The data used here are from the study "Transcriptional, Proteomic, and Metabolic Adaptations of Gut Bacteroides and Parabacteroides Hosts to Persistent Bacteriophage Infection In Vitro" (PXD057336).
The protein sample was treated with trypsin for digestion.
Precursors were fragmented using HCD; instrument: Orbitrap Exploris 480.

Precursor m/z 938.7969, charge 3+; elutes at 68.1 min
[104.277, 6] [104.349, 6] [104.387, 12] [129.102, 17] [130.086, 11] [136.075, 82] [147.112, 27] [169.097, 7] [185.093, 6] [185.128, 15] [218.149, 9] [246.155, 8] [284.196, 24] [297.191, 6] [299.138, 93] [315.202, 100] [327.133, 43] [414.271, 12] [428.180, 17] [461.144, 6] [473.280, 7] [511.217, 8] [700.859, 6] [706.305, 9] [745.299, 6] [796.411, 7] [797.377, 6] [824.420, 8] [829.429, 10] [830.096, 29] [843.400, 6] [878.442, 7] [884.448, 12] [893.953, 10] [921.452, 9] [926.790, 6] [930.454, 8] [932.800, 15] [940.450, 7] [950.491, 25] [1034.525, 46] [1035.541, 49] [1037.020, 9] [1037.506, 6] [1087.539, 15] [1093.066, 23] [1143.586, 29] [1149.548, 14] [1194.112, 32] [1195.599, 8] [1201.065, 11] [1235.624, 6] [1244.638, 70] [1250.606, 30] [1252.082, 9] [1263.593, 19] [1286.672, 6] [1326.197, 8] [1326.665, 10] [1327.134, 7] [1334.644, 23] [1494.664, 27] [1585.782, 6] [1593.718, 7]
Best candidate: YYTTTDGILEKENPEDREFVVPAK
How sure: very strong, 99%
Molecular formula: C126H192N30O43 | Explained intensity: 69% | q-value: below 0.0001 | Observed mass: 2813.369 Da
Matched peaks: 147.112 = y1; 218.149 = y2; 315.202 = y3; 414.271 = y4; 473.280 = y8++; 1286.672 = y11; 700.859 = y12++; 829.429 = y14++; 893.953 = y15++; 950.491 = y16++; 1035.541 = y18++; 1093.066 = y19++; 1143.586 = y20++; 1194.112 = y21++; 796.411 = y21+++; 1244.638 = y22++; 884.448 = y23+++; 327.133 = b2; 428.180 = b3; 745.299 = b6; 1201.065 = b20++; 1250.606 = b21++; 1334.644 = b23++; 129.102 = y1-H2O; 130.086 = y1-NH3; 297.191 = y3-H2O; 1235.624 = y22-H2O++; 511.217 = b4-H2O; 299.138 = a2; 932.800 = prec-H2O+++; 169.097 = PA internal; 136.075 = immonium Y
Apparently also in the isolation window: IAVVC[+57.0215]ANDPNTEYAIAR (2+), giving 185.128 = b2; 246.155 = y2; 284.196 = b3; 843.400 = b8; 940.450 = b9; 1034.525 = y9; 1149.548 = y10; 1263.593 = y11; 1494.664 = y13